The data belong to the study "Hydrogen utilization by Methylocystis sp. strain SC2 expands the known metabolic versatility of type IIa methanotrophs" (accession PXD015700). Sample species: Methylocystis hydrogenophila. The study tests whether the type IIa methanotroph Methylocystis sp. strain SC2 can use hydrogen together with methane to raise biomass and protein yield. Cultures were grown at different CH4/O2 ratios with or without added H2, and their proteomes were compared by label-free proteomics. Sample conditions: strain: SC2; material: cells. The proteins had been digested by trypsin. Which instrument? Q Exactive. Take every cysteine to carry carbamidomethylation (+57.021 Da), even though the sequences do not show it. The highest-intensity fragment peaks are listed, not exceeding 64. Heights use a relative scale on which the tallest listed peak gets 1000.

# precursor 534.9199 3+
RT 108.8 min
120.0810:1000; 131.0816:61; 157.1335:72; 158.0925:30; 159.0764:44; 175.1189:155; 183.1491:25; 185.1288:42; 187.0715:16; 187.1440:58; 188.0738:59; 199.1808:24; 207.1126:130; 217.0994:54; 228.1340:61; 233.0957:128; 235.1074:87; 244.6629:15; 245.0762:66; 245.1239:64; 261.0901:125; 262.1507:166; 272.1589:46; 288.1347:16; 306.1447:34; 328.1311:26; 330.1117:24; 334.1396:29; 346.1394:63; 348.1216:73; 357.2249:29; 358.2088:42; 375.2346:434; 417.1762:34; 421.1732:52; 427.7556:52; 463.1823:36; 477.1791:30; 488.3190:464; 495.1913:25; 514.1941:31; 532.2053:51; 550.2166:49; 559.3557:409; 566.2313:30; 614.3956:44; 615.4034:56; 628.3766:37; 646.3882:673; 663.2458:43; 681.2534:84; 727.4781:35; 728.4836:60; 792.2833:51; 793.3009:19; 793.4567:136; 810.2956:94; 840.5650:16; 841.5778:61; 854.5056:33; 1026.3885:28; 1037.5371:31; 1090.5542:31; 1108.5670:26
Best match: MESFADEFSAILSR [0.99]
Chemical formula: C70H107N17O24S | Monoisotopic mass: 1601.7396 Da | Error: -1.1 ppm | Explained intensity: 85% | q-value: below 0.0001 | Measured neutral mass: 1601.738 Da | Stretches of unproven order: M1-E2
What each peak is: 175.1189 y1 | 262.1507 y2 | 375.2346 y3 | 488.3190 y4 | 244.6629 y4(2+) | 559.3557 y5 | 646.3882 y6 | 793.4567 y7 | 1108.5670 y10 | 261.0901 b2 | 348.1216 b3 | 495.1913 b4 | 566.2313 b5 | 681.2534 b6 | 810.2956 b7 | 158.0925 y1-NH3 | 245.1239 y2-NH3 | 357.2249 y3-H2O | 358.2088 y3-NH3 | 628.3766 y6-H2O | 1090.5542 y10-H2O | 330.1117 b3-H2O | 477.1791 b4-H2O | 663.2458 b6-H2O | 792.2833 b7-H2O | 1026.3885 b9-H2O | 233.0957 a2 | 131.0816 internal SA-CO | 157.1335 internal AI-CO | 159.0764 internal SA | 185.1288 internal AI | 187.0715 internal AD | 207.1126 internal SF-CO | 235.1074 internal SF | 245.0762 internal DE | 272.1589 internal SAI | 288.1347 internal SFA-H2O | 306.1447 internal SFA | 334.1396 internal FAD | 421.1732 internal SFAD | 463.1823 internal FADE | 120.0810 Imm-F